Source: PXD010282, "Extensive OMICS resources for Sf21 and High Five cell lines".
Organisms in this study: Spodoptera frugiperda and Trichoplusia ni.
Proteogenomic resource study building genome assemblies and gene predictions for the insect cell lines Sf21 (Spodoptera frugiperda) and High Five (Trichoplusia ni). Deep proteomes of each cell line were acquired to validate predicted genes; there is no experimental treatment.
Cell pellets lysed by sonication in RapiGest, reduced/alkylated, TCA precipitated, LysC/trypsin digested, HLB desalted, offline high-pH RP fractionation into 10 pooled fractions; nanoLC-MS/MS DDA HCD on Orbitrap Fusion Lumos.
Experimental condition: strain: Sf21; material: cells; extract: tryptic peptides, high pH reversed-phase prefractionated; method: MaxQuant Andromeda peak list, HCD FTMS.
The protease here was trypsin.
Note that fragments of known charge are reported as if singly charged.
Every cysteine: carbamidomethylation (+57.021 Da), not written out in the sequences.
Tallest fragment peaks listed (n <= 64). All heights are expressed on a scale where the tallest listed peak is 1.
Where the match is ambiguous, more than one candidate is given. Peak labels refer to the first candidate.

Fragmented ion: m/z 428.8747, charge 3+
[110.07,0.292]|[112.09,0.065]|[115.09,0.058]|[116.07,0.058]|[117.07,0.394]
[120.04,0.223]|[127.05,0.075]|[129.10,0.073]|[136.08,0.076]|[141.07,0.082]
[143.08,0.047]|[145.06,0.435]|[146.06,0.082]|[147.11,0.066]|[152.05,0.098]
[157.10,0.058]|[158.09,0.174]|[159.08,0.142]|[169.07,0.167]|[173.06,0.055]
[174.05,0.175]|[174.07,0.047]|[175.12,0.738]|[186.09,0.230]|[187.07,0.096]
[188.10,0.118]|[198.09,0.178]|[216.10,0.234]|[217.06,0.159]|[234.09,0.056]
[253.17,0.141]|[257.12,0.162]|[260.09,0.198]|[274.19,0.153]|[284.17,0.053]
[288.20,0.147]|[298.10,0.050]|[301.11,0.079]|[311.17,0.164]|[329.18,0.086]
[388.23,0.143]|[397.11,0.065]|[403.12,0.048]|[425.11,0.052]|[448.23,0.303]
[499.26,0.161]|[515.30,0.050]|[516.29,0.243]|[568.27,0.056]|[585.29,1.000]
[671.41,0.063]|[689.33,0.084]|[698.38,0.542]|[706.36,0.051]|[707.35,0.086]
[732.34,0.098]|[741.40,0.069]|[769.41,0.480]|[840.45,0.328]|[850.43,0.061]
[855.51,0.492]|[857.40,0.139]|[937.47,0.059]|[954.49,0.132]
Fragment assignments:
110.07	imm. H
112.09	imm. R-NH3
115.09	internal AA-CO
117.07	a2
127.05	b2-H2O
143.08	internal AA
145.06	b2
158.09	y1-NH3
159.08	internal DA-CO
173.06	internal GD
175.12	y1
186.09	internal AN
187.07	internal DA
257.12	internal ANA
260.09	b3
288.20	y2
298.10	internal HC
301.11	internal DAN
448.23	y3
568.27	y4-NH3
585.29	y4
698.38	y5
769.41	y6
840.45	y7
937.47	y8-NH3
954.49	y8
Potential peptides:
1. SGDANAALHCLR - 0.99
Mass error: -1.4 ppm; Matched intensity: 59%; Bonds covered: 10 of 11; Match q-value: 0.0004; Order not fixed by the main ion series: S1-G2